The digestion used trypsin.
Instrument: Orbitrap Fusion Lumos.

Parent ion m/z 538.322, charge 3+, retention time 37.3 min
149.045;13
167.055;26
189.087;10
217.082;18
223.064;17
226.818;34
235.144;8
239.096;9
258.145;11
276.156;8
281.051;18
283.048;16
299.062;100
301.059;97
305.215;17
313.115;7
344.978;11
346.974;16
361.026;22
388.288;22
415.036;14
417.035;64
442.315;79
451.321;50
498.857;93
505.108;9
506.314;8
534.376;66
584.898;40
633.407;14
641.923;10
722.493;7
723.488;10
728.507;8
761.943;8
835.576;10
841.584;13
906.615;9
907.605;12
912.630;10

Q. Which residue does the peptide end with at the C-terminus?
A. Lysine, written K.

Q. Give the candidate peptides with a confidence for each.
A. TDNNTALK[TMTpro]K[TMTpro]
Assignment confidence: 99%

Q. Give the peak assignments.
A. y1+ +K[TMTpro] 451.321 | y2++ +K[TMTpro] 442.315 | y3++ +L 498.857 | y4++ +A 534.376 | y5++ +T 584.898 | y6++ +N 641.923 | b2+ +TD 217.082 | y6-NH3++ 633.407 | b3-H2O+ 313.115 | a2+ 189.087 | cleaved tag 305.215

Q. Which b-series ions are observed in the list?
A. b2.

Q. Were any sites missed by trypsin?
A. No cut occurred after K8, so the count is 1.